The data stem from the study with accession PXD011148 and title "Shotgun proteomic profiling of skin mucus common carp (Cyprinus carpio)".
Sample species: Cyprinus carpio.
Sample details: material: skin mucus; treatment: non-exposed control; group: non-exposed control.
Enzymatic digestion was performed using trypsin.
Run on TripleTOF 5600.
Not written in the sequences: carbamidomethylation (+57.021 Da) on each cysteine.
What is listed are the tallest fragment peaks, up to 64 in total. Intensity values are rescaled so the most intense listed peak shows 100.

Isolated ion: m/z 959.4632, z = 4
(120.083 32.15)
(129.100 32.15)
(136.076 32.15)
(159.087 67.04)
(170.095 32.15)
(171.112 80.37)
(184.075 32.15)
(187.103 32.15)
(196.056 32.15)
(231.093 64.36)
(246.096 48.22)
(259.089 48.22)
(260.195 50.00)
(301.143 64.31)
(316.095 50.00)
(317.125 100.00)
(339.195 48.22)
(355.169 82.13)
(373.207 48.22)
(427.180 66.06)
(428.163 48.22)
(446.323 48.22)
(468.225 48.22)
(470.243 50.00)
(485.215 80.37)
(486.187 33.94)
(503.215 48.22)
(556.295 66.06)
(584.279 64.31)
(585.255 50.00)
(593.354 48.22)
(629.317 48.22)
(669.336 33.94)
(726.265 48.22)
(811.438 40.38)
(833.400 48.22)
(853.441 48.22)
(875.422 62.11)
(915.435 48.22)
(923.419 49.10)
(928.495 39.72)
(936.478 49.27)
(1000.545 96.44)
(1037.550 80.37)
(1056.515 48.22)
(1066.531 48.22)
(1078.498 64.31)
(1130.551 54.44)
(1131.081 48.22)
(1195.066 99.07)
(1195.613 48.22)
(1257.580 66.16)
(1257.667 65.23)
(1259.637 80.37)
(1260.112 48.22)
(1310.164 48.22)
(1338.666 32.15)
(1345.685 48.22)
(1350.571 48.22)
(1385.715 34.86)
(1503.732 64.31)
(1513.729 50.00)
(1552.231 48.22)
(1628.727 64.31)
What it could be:
1. VAMNSVINGSWGTEESVSDNPFKKGEAFEMFSVIK (90%)
Chemical formula: C170H260N42O55S2 | Calculated monoisotopic mass: 3833.8281 Da | Mass error: -1.1 ppm | Intensity explained: 28% | Bonds covered: 11 of 34 | Protein: Uncharacterized protein lgals4 isoform X3 (lgals4, A0A9R0BDJ3) | Residues: 951-985 | Organism: Cyprinus carpio | Observed mass: 3833.824 Da | Residues the ladder does not order: V1-A2, M3-N8, G9-W11, G12-T13, S16-D19, N20-K23, G25-F28, E29-M30, F31-V33, I34-K35
Fragment assignments: int AMN (317.125), b2 (171.112), b5-H2O (485.215), y22++ (1259.637), b6-H2O (584.279), y27++ (1503.732), y20++ (1130.551), y2 (260.195), y16++ (936.478), y5 (593.354), y11++ (629.317), y7 (853.441), y28-NH3++ (1552.231), y12 (1385.715), immonium F (120.083), y1-H2O (129.100), y24++ (1338.666)